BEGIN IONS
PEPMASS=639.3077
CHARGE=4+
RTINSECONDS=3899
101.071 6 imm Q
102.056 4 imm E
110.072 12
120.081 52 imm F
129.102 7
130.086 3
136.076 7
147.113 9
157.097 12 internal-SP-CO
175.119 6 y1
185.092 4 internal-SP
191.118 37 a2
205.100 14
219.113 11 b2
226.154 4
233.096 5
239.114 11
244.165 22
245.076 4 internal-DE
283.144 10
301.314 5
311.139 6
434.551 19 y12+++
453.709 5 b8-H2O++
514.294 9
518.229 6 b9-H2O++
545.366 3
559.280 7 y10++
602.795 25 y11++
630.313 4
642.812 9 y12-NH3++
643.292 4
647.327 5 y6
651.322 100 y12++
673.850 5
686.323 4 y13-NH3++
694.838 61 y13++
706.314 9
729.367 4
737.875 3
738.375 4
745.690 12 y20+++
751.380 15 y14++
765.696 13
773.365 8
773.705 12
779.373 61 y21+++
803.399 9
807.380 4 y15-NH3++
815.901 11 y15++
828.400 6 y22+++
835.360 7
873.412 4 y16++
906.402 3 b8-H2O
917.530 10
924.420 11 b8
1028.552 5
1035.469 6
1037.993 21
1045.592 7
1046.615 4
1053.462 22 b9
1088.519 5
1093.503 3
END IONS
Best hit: AFTGREFDELSPSAQRDACLNAR
How sure: confident
Molecular formula: C107H168N34O37S; Monoisotopic mass: 2553.2030 Da; Error: -0.5 ppm; Share of listed intensity explained: 66%; Bond coverage: 12 of 22; Organism: Mus musculus

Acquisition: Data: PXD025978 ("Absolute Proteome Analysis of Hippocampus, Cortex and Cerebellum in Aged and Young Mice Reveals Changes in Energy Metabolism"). The sample comes from Mus musculus. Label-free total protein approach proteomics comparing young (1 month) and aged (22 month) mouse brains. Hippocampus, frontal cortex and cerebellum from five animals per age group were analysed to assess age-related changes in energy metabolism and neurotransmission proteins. The sample: strain: C57BL/10J; extract: SDS lysate, MED FASP LysC and trypsin digest. Digestion: trypsin. The fragmentation method was HCD, and the measurements were made on Q Exactive HF.